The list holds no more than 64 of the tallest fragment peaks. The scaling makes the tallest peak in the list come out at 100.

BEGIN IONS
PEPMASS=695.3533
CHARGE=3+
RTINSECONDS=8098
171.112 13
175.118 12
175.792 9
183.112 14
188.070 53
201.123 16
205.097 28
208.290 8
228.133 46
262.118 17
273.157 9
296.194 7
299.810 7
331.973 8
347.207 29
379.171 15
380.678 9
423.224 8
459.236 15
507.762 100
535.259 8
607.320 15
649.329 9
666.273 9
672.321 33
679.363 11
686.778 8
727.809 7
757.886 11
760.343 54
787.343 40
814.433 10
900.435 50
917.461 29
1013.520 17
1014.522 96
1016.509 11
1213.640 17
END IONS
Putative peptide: LDNNLDSVSLLIDHVC(+71.04)SR
Conf.: favoured
Observed mass: 2083.038 Da
Fragment assignments:
175.118,y1
535.259,y4
672.321,y5
787.343,y6
900.435,y7
1013.520,y8
1213.640,y10
607.320,y10^2
757.886,y13^2
814.433,y14^2
201.123,a2

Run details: In terms of species, the sample is from Mus musculus. Conditions of this sample: strain: Pkd1 flox/flox; Pax8rtTA; TetOCre; material: primary kidney cell culture; extract: anti-Anks3 immunoprecipitate, 75 kDa gel band. Digested with trypsin. Spectrometer: Q Exactive Plus.